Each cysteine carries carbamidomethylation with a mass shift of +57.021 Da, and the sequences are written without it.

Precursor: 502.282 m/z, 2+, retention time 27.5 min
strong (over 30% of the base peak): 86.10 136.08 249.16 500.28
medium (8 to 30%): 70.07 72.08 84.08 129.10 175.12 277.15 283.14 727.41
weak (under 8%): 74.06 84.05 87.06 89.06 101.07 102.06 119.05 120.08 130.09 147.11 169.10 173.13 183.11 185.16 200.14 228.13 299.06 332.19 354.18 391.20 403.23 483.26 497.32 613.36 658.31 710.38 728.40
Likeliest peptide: YLNLPANAK
Match confidence: 99%
Modified residues: none
Theoretical neutral mass: 1002.5498 Da
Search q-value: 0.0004
Taxon: Leishmania mexicana
Measured neutral mass: 1002.549 Da
Stretches of unproven order: Y1-L2, N7-A8
Fragment annotation:
  70.07 imm P
  84.08 imm K-NH3
  86.10 imm L/I
  87.06 imm N
  129.10 y1-H2O
  130.09 y1-NH3
  136.08 imm Y
  147.11 y1
  169.10 PA internal
  200.14 y2-H2O
  228.13 LN internal
  249.16 a2
  277.15 b2
  283.14 PAN internal
  332.19 y3
  354.18 PANA internal
  391.20 b3
  403.23 y4
  483.26 y5-NH3
  500.28 y5
  613.36 y6
  710.38 y7-NH3
  727.41 y7

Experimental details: The sample material stems from Leishmania mexicana MHOM/GT/2001/U1103. Conditions of this sample: run type: fraction series; time: promastigote stage; material: deflagellated cell bodies; extract: detergent-soluble (1% octylglucoside supernatant); fraction: gel slice 3. Digestion of the proteins employed trypsin. Analysis was carried out on Q Exactive.